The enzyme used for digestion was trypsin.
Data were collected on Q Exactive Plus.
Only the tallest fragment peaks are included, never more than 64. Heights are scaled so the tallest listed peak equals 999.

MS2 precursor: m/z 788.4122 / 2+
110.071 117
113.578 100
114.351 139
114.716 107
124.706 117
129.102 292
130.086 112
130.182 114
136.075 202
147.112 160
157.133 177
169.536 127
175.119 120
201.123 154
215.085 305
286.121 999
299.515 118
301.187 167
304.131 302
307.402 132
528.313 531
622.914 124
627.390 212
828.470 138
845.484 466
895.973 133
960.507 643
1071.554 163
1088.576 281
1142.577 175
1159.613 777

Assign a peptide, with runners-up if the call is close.
MTALAQDFAVNLGPK
Reliability: 99%
Other candidates: n/a

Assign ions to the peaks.
147.112 -> y(1)+, 301.187 -> y(3)+, 528.313 -> y(5)+, 627.390 -> y(6)+, 845.484 -> y(8)+, 960.507 -> y(9)+, 1088.576 -> y(10)+, 1159.613 -> y(11)+, 304.131 -> b(3)+, 129.102 -> y(1)-H2O+, 130.086 -> y(1)-NH3+, 828.470 -> y(8)-NH3+, 1071.554 -> y(10)-NH3+, 1142.577 -> y(11)-NH3+, 215.085 -> b(2)-H2O+, 286.121 -> b(3)-H2O+